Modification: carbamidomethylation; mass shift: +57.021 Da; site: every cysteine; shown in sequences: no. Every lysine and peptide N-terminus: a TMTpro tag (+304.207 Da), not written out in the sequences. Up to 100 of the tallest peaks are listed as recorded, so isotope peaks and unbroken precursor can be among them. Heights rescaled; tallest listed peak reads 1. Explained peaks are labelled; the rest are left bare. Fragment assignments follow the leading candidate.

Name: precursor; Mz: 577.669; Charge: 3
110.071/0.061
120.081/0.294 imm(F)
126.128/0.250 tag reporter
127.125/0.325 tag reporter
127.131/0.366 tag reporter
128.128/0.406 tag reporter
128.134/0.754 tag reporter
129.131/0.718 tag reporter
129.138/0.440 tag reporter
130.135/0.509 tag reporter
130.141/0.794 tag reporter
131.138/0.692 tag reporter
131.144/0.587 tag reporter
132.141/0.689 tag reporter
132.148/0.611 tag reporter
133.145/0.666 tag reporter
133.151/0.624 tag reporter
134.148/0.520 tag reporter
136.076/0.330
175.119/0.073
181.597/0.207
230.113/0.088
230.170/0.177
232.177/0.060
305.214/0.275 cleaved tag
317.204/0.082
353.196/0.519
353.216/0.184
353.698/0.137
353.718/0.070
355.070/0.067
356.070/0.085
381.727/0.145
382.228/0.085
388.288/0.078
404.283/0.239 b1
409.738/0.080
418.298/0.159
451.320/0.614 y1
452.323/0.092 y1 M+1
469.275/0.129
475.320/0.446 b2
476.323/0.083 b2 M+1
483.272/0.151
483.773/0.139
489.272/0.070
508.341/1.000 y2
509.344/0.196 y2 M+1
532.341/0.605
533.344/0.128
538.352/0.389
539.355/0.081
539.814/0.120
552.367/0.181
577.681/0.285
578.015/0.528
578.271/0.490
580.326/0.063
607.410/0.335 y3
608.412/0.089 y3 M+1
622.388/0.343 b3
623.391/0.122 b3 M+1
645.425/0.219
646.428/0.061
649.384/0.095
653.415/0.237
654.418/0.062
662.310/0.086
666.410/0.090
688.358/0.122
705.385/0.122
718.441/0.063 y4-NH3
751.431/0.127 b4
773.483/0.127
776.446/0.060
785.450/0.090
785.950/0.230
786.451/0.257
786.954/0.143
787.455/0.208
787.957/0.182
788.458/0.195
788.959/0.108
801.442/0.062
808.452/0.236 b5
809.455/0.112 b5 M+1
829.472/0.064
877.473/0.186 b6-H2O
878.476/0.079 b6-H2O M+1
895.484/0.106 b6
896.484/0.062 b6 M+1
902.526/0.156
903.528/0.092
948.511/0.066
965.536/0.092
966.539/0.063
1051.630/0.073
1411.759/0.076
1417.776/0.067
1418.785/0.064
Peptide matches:
1) VAFT[Formyl]GSTQVGK | 90%
Modified residues: formylation on T4 | Chemical formula: C65[13C]14H129N15[15N]4O23 | Intensity explained: 59% | Bonds covered: 9 of 10 | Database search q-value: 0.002 | Protein's organism: Mus musculus

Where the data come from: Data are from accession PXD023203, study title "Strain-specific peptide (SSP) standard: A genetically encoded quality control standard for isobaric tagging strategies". Biological source: Mus musculus. A TMTpro 16-plex reference sample built from liver proteomes of eight genetically divergent mouse strains serves as a standard to measure reporter-ion interference, using peptides carrying strain-specific missense variants. The same mixed standard was injected in triplicate with three acquisition methods (high-resolution MS2, SPS-MS3, real-time-search MS3), each with and without FAIMS ion mobility. Recorded for this sample: material: liver; mixed channels: liver from 8 mouse strains (129S1/SvImJ, A/J, C57BL/6J, CAST/EiJ, NOD/ShiLtJ, NZO/HlLtJ, PWK/PhJ, WSB/EiJ). Digestion protease: trypsin. Instrument used: Orbitrap Eclipse. Fragmentation used: HCD.